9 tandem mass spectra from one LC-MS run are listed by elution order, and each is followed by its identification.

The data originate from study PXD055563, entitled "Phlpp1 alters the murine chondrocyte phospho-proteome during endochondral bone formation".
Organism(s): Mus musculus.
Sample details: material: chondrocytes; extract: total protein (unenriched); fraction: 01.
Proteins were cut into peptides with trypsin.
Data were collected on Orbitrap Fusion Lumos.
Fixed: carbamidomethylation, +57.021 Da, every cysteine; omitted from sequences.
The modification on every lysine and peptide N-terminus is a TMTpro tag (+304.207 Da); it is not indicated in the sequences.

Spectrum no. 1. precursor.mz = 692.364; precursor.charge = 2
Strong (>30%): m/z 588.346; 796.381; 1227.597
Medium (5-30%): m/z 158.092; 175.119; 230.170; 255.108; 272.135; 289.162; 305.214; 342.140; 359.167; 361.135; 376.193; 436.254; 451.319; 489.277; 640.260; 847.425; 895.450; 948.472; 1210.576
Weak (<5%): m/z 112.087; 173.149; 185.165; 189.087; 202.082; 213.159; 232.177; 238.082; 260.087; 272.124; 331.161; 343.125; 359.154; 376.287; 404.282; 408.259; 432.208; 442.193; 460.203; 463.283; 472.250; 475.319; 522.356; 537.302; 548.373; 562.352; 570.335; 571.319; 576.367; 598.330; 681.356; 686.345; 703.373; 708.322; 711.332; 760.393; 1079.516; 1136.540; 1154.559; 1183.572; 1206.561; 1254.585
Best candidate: MTSGDVLSNR (0.99)
Calculated mass: 1382.7149 Da; Protein match: Golgi-resident adenosine 3',5'-bisphosphate 3'-phosphatase (Bpnt2, Q80V26); Protein positions: 104-113; Order not shown by the fragments: none
Annotation: y5 588.346, b5 796.381, y1 175.119, intact tag 305.214, y2-NH3 272.135, internal TSGD 361.135, y1-NH3 158.092, b1 436.254, b6 895.450, y3-NH3 359.167, y3 376.193, y9 948.472, y4 489.277, y2 289.162, y8 847.425, internal SGD 260.087, a1 408.259, y5-NH3 571.319, imm. R-NH3 112.087, y5-H2O 570.335, b2 537.302, y4-NH3 472.250, internal SN 202.082, y7 760.393, internal VL 213.159, internal GDV 272.124, y6-NH3 686.345, internal TS 189.087, internal VL-CO 185.165, internal SGDV 359.154, b4 681.356, y6 703.373

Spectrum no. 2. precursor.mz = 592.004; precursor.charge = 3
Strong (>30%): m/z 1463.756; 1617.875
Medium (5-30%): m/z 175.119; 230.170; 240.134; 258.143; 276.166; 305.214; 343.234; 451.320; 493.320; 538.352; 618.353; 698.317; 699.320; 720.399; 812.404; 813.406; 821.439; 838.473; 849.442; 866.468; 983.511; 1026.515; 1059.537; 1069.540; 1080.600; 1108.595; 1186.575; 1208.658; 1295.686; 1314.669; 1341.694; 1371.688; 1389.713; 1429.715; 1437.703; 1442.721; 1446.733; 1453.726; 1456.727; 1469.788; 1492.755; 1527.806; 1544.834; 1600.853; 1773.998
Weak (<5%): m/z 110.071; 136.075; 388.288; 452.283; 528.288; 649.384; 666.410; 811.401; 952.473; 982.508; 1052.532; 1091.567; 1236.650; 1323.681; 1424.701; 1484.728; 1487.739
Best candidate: FREELEQSK (0.90)
Calculated mass: 1772.9918 Da; Protein match: Nuclear mitotic apparatus protein 1 (Numa1, E9Q7G0); Protein positions: 1377-1385; Order not shown by the fragments: R2-E4, L5-E6
Annotation: prec 1773.998, b4-NH3 849.442, b6 1108.595, y1 451.320, a6 1080.600, b4 866.468, y2 538.352, intact tag 305.214, b3-NH3 720.399, a4 838.473, a7 1208.658, a8 1295.686, b8 1323.681, b7 1236.650, y3 666.410, b1 452.283, b6-NH3 1091.567, y3-NH3 649.384

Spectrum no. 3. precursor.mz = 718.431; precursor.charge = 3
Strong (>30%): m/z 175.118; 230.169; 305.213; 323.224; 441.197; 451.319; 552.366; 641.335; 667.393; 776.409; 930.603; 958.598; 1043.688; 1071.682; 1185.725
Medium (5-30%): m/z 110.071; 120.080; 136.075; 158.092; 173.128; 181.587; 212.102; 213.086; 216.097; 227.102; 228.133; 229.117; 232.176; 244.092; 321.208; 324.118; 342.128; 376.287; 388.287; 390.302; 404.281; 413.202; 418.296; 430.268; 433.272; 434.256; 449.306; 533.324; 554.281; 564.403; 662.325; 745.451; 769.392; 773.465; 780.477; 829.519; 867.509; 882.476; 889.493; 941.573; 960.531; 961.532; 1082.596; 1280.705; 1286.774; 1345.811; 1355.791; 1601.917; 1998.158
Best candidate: RLTSPVINTSLDTK (0.99)
Calculated mass: 2152.2713 Da; Protein match: Ankyrin repeat domain-containing protein 13A (Ankrd13a, Q80UP5); Protein positions: 226-239; Order not shown by the fragments: R1-P5
Annotation: a6 930.603, y1 451.319, b6 958.598, b8 1185.725, intact tag 305.213, y2 552.366, a7 1043.688, y3 667.393, b7 1071.682, b12 1601.917, b4-NH3 745.451, y5 867.509, b9 1286.774, y4 780.477, b6-NH3 941.573, b10-H2O 1355.791, y7 1082.596, b5++ 430.268, y5++ 434.256

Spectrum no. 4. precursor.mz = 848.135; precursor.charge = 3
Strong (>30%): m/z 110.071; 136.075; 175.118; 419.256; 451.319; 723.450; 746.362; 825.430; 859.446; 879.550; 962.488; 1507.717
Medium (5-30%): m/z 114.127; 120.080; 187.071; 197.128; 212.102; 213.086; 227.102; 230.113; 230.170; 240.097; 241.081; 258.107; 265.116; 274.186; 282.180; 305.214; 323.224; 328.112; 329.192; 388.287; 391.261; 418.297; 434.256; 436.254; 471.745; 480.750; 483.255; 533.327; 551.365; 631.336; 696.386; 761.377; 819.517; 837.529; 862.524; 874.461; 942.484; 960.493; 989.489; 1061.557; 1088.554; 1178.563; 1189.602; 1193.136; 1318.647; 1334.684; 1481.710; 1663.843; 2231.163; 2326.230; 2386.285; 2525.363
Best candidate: MIMATNRPDTLDPALLRPGR (0.90)
Calculated mass: 2541.3844 Da; Protein match: 26S proteasome regulatory subunit 10B (Psmc6, P62334); Protein positions: 275-294; Order not shown by the fragments: I2-D9, T10-D12, P13-R17, P18-G19
Annotation: y8 879.550, y1 175.118, intact tag 305.214, b12 1663.843, y8-NH3 862.524, b9 1334.684, y3 329.192, b1 436.254

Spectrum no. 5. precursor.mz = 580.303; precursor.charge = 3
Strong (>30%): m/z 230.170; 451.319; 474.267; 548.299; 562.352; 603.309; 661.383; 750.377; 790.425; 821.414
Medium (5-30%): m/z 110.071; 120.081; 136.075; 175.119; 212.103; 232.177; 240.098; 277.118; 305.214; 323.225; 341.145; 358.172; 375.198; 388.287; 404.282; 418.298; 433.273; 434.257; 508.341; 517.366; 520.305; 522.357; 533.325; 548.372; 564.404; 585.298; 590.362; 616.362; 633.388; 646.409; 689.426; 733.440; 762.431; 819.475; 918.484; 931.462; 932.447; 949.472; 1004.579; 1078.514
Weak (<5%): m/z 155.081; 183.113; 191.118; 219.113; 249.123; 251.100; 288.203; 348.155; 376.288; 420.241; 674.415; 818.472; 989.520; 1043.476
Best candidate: ENLEQAFEVAER (0.99)
Calculated mass: 1737.8858 Da; Protein match: Microtubule-actin cross-linking factor 1, isoforms 1/2/3/4 (Macf1, Q9QXZ0); Protein positions: 253-264; Order not shown by the fragments: A10-E11
Annotation: b2 548.299, b3 661.383, y6 750.377, y7 821.414, b4 790.425, y4 474.267, y5 603.309, intact tag 305.214, y8 949.472, b1 434.257, y1 175.119, imm. F 120.081, a3 633.388, y8-NH3 932.447, y3 375.198, internal FE 277.118, b5 918.484, y8-H2O 931.462, a2 520.305, y5-H2O 585.298, a4 762.431, y9 1078.514, y3-NH3 358.172, internal AF-CO 191.118, internal AF 219.113, internal AFE 348.155, b6 989.520, internal FE-CO 249.123

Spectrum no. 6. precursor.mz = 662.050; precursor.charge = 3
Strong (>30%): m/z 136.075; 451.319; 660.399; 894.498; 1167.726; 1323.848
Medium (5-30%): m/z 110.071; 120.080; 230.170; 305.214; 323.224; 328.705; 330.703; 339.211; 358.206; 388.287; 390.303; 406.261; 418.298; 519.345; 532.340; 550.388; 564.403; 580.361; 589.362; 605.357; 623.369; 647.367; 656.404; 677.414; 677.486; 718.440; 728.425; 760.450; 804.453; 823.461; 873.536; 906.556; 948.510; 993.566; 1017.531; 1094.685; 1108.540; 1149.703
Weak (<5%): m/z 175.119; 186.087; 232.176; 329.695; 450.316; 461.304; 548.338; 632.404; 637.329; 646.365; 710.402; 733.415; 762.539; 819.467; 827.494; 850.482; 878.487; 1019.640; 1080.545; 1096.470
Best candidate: IGNAYAVLSNPEK (0.99)
Calculated mass: 1983.1286 Da; Protein match: DnaJ homolog subfamily B member 14 (Dnajb14, Q149L6); Protein positions: 152-164; Order not shown by the fragments: G2-N3, S9-N10
Annotation: y1 451.319, b4 660.399, imm. Y 136.075, b6 894.498, y3 677.414, b5 823.461, b1 418.298, intact tag 305.214, y2 580.361, b7 993.566, b3 589.362, y3++ 339.211, a1 390.303, y5 878.487, a4 632.404

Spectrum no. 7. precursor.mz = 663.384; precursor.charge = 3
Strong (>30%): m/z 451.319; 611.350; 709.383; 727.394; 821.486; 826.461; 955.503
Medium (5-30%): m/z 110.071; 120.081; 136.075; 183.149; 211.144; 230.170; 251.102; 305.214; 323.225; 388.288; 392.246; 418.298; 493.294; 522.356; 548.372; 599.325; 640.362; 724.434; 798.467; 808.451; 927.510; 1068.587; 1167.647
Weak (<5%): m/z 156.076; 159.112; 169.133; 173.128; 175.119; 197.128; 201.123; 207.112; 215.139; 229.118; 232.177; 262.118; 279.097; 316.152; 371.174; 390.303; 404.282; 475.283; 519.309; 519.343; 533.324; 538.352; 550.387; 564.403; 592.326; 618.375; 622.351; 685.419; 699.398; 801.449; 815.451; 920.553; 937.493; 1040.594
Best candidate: STFSVEIVPICK (0.99)
Calculated mass: 1987.1309 Da; Protein match: 60S ribosomal export protein NMD3 (Nmd3, Q99L48); Protein positions: 240-251; Order not shown by the fragments: none
Annotation: b6 955.503, y4 821.486, y1 451.319, y2 611.350, b4-H2O 709.383, b4 727.394, b5 826.461, b5-H2O 808.451, internal PI-CO 183.149, b7 1068.587, b3 640.362, y3 724.434, intact tag 305.214, imm. F 120.081, b2 493.294, a6 927.510, internal PI 211.144, b8 1167.647, a5 798.467, b1 392.246, internal VE 229.118, y5 920.553, b6-H2O 937.493, internal SVE 316.152, internal PIC 371.174, a7 1040.594, internal VP 197.128, a4 699.398, internal VE-CO 201.123, b3-H2O 622.351, b2-H2O 475.283, internal VP-CO 169.133

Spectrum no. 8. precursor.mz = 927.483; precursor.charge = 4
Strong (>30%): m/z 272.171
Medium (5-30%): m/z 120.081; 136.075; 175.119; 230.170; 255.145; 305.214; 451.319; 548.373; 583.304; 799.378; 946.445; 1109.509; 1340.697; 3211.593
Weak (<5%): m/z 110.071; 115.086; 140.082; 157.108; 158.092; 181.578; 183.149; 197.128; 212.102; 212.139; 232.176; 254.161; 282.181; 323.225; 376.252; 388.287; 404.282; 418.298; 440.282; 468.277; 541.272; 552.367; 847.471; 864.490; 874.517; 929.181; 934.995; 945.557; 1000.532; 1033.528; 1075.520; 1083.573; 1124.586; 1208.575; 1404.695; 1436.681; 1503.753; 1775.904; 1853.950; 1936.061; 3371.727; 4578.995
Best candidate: YDTDFYVLDKYPLAVRPFYTM(ox)PDPR (0.90)
Calculated mass: 3705.9038 Da; Protein match: Aspartate--tRNA ligase, cytoplasmic (Dars1, Q922B2); Protein positions: 384-408; Order not shown by the fragments: T3-D4, L8-D9, Y11-D23
Annotation: y2 272.171, y1 175.119, b4 799.378, b5 946.445, y2-NH3 255.145, imm. Y 136.075, b6 1109.509, imm. F 120.081, b2 583.304, intact tag 305.214, b7 1208.575, y2-H2O 254.161, prec++ 1853.950, y1-NH3 158.092, b9 1436.681, b23-CH4SO 3371.727, b1 468.277, y9-CH4SO 1075.520, internal PLA 282.181, a1 440.282, b10++ 934.995, y1-H2O 157.108

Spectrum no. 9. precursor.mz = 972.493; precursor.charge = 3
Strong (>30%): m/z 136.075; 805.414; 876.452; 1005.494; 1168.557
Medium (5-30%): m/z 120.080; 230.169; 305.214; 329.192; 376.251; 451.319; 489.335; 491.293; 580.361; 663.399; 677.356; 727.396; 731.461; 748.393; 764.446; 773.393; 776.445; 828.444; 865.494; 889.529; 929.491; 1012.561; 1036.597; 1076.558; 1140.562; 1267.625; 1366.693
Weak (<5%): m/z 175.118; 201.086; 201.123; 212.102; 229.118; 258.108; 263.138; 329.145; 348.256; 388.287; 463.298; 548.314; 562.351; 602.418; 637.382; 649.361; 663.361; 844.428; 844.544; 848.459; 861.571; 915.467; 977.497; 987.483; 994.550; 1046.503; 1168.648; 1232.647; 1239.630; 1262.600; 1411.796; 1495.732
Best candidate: WGEAGAEYVVESTGVFTTM(ox)EK (0.99)
Calculated mass: 2914.4556 Da; Order not shown by the fragments: S12-T13, G14-V15
Annotation: b7 1005.494, b8 1168.557, b6 876.452, b5 805.414, imm. Y 136.075, b9 1267.625, y1 451.319, b4 748.393, b3 677.356, y2 580.361, y6-CH4SO 1012.561, y5-CH4SO 865.494, y4-CH4SO 764.446, b1 491.293, imm. F 120.080, a8 1140.562, b10 1366.693, y3-CH4SO 663.399, y5 929.491, y6 1076.558, intact tag 305.214, y4 828.444, y3 727.396, a7 977.497, internal EA 201.086, y8-CH4SO 1168.648, internal VE 229.118, b7-H2O 987.483, internal GEA 258.108, a9 1239.630, y2-H2O 562.351, a1 463.298, y8 1232.647, internal EAGA 329.145, b2 548.314, a6 848.459, a3 649.361, internal YV 263.138, internal VE-CO 201.123, b11 1495.732
Probably mixed in: ATEGILFFNLELSQMAAPAFEPGR (3+), giving y1 175.118, y3 329.192, b4 663.361, y7 773.393, b5 776.445, y8 844.428, b6 889.529, y9 915.467, b7 1036.597, y10 1046.503